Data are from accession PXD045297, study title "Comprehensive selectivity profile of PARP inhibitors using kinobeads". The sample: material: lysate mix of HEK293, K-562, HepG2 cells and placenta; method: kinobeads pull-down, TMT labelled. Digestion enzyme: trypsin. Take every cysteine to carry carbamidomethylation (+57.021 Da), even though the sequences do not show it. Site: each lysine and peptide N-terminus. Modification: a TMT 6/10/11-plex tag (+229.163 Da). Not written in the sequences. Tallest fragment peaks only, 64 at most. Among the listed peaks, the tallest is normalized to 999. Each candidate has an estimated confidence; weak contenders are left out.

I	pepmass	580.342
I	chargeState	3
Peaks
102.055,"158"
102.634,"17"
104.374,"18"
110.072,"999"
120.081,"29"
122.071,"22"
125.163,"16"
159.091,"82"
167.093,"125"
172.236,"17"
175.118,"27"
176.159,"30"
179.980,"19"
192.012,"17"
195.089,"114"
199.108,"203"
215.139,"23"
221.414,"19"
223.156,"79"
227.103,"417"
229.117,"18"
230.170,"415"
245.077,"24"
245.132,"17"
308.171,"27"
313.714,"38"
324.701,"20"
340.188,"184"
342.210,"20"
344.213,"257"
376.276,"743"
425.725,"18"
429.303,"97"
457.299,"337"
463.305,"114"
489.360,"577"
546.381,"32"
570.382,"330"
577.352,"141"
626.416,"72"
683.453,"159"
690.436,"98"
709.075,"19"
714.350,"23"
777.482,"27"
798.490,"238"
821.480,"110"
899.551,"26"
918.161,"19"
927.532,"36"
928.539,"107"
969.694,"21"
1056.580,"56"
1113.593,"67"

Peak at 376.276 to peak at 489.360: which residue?
The spacing comes out at 113.084. That corresponds to leucine or isoleucine (L/I), residue mass 113.084.

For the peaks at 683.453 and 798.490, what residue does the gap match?
With a residue mass of 115.027, aspartate (D) matches the gap of 115.037.

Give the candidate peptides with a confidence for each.
NILLDEEGHIK - confident

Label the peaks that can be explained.
376.276 = y1; 489.360 = y2; 626.416 = y3; 313.714 = y3++; 344.213 = b1; 457.299 = b2; 570.382 = b3; 683.453 = b4; 798.490 = b5; 927.532 = b6; 1056.580 = b7; 1113.593 = b8; 429.303 = a2; 167.093 = internal-GH-CO; 195.089 = internal-GH; 229.117 = internal-LD; 245.077 = internal-DE; 308.171 = internal-GHI; 102.055 = E immonium; 110.072 = H immonium; 230.170 = whole tag

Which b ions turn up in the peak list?
b1, b2, b3, b4, b5, b6, b7 and b8.

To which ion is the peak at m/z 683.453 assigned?
For m/z 683.453, the assignment is b4: the first 4 residues (NILL), charge 1+.

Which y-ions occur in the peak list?
y1, y2 and y3.